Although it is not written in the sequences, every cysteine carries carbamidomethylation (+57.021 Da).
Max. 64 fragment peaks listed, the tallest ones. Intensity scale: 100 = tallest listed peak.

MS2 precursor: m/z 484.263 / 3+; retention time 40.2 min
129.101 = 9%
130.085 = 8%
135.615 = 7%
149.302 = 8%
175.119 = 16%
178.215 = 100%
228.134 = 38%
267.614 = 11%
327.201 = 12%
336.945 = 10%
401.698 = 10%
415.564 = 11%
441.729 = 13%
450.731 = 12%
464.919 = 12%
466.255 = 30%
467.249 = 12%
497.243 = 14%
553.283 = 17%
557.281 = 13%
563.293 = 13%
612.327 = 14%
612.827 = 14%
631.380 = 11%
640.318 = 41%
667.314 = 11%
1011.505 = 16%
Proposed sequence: LNVLEK(gg)SSPGHR (prob. 0.99)
PTMs: a diglycine remnant of ubiquitin on K6
Intensity explained: 43%
Bond coverage: 7 of 11
Stretches of unproven order: L1-N2, L4-E5, P9-H11
Peak assignments: [(175.119, "y1"), (228.134, "b2"), (327.201, "b3"), (441.729, "y7^2"), (466.255, "y4"), (497.243, "y8-H2O^2"), (553.283, "y5"), (612.327, "y10^2"), (612.827, "y10^2 13C"), (640.318, "y6")]

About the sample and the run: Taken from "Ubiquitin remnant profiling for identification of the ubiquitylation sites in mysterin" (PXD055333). The origin of the sample is Homo sapiens. Sample details: strain: HEK293T; material: cells; genotype: mysterin ATPase mutant (K2426A/K2775A) overexpression; extract: K-ε-GG ubiquitin remnant peptide enrichment. The protease here was trypsin. Run on Orbitrap Fusion Lumos, fragmented with HCD.